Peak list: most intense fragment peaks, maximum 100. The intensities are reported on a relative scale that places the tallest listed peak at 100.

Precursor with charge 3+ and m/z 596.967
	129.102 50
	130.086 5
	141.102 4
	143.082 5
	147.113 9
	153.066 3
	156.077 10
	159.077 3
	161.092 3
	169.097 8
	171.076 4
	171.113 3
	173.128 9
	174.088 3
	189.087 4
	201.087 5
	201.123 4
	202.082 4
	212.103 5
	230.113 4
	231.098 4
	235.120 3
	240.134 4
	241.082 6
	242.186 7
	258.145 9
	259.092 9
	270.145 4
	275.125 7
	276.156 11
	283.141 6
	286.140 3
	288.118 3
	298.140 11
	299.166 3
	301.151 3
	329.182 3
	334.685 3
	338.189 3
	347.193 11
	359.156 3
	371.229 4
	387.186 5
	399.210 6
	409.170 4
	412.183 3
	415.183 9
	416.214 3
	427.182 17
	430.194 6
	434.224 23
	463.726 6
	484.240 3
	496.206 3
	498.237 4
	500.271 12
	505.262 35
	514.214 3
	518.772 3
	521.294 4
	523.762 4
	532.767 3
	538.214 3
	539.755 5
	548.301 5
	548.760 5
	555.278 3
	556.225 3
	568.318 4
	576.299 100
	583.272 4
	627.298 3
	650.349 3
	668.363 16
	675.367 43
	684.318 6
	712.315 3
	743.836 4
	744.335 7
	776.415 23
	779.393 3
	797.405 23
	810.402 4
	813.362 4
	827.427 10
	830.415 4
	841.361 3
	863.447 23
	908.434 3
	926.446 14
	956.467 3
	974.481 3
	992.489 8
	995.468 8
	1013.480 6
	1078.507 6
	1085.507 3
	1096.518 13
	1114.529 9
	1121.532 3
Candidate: IKEEPAEESTVAASAEK (near certain, 99%)
Modified residues: none | Elemental formula: C75H125N19O31 | Explained intensity: 79% | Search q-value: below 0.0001 | Organism: Trichoplusia ni | Stretches of unproven order: I1-K2
What each peak is:
mz,ion
129.102,y1-H2O
130.086,y1-NH3
141.102,int PA-CO
143.082,int AA
147.113,y1
159.077,int AS
161.092,int ST-CO
169.097,int PA
171.076,int ST-H2O
171.113,int VA
173.128,int TV-CO
189.087,int ST
201.087,int AE
201.123,int TV
212.103,int AAS-H2O
230.113,int AAS
231.098,int EE-CO
241.082,int EE-H2O
242.186,b2
258.145,y2-H2O
259.092,int EE
276.156,y2
288.118,int SAE
298.140,int EPA
299.166,b5^2+
301.151,int AASA
329.182,y3-H2O
334.685,b6^2+
338.189,y7^2+
347.193,y3
359.156,int ASAE
371.229,b3
387.186,int KEE
399.210,b7^2+
416.214,y4-H2O
427.182,int EEPA
434.224,y4
463.726,b8^2+
484.240,int KEEP
498.237,b9-H2O^2+
500.271,b4
505.262,y5
514.214,int PAEES
548.760,b10-H2O^2+
576.299,y6
650.349,b6-H2O
668.363,b6
675.367,y7
776.415,y8
779.393,b7-H2O
797.405,b7
863.447,y9
908.434,b8-H2O
926.446,b8
974.481,y10-H2O
992.489,y10
995.468,b9-H2O
1013.480,b9
1096.518,b10-H2O
1114.529,b10
1121.532,y11

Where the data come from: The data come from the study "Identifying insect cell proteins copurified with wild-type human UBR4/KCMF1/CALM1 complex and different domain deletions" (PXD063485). Species: Trichoplusia ni. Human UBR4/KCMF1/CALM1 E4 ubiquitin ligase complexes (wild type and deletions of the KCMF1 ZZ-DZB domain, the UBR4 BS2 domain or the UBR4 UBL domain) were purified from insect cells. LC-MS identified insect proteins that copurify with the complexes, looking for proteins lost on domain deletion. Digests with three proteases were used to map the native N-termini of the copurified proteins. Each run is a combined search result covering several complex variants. Proteins were subjected to digestion with trypsin. Instrument and fragmentation method: Orbitrap Exploris 480, HCD.